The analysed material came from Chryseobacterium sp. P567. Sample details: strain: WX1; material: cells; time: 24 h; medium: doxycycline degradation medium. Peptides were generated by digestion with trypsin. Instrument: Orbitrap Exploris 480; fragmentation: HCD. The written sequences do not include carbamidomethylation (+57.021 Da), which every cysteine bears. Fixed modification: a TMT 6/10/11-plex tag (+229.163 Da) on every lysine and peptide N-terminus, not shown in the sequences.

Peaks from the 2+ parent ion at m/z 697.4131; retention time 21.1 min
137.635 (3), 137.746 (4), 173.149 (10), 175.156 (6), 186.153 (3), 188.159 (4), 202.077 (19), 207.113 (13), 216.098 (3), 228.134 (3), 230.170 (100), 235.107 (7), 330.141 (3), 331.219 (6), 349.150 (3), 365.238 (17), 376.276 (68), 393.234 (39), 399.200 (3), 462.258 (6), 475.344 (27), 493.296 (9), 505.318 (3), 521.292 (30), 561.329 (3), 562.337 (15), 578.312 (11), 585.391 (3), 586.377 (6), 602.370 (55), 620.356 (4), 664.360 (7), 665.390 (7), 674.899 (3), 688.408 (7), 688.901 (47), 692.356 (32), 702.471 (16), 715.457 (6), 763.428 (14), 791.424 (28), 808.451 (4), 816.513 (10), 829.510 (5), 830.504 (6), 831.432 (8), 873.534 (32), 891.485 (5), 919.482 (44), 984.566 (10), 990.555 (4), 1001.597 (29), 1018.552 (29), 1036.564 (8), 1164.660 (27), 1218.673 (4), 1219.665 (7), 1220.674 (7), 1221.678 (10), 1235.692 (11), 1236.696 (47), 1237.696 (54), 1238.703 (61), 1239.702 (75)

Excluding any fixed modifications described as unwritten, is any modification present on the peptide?
The answer is no.

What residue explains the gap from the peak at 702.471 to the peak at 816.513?
The residue matching the gap of 114.042 is asparagine (N), residue mass 114.043.

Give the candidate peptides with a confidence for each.
YQGNVQVK
Probability: 99%

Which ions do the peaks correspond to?
int. VQ 228.134
tag ion 230.170
a1 365.238
y1 376.276
b1 393.234
int. QGNV 399.200
y2 475.344
a2 493.296
b2 521.292
b3 578.312
y3-H2O 585.391
y3-NH3 586.377
a4 664.360
precursor-H2O++ 688.408
precursor-NH3++ 688.901
b4 692.356
y4 702.471
a5 763.428
b5 791.424
y5 816.513
y6 873.534
a6 891.485
b6 919.482
y7-NH3 984.566
a7 990.555
y7 1001.597
b7 1018.552

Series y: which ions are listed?
y1, y2, y4, y5, y6 and y7.